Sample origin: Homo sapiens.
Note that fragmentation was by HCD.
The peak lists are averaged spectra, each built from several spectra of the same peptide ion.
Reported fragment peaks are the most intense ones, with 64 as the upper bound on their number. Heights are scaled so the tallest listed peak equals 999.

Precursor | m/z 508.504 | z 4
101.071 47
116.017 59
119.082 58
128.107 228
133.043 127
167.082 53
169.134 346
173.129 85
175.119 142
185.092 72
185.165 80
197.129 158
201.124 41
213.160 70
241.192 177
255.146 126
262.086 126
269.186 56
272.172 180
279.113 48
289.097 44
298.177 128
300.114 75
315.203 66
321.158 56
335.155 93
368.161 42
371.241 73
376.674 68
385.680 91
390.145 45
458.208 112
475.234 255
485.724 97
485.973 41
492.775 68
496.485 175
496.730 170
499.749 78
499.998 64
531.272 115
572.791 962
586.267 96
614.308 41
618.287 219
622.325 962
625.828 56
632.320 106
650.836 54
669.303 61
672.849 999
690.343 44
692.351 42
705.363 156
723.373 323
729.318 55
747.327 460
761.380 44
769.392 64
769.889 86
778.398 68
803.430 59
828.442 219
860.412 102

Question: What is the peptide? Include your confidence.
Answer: PVTC(cam)QTTVC(cam)RPVTC(cam)VPR - 99%

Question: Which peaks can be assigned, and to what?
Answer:
101.071 immonium Q
133.043 immonium C(cam)
169.134 a2
173.129 VT-CO internal
175.119 y1
197.129 b2
201.124 VT internal
255.146 y2-NH3
262.086 TC(cam) internal
272.172 y2
289.097 C(cam)Q internal
298.177 b3
371.241 y3
390.145 TC(cam)Q internal
458.208 b4
492.775 y8²⁺
531.272 y4
572.791 y9²⁺
586.267 b5
614.308 y5-H2O
622.325 y10²⁺
632.320 y5
669.303 b6-H2O
672.849 y11²⁺
723.373 y12²⁺
778.398 y13-H2O²⁺
828.442 y7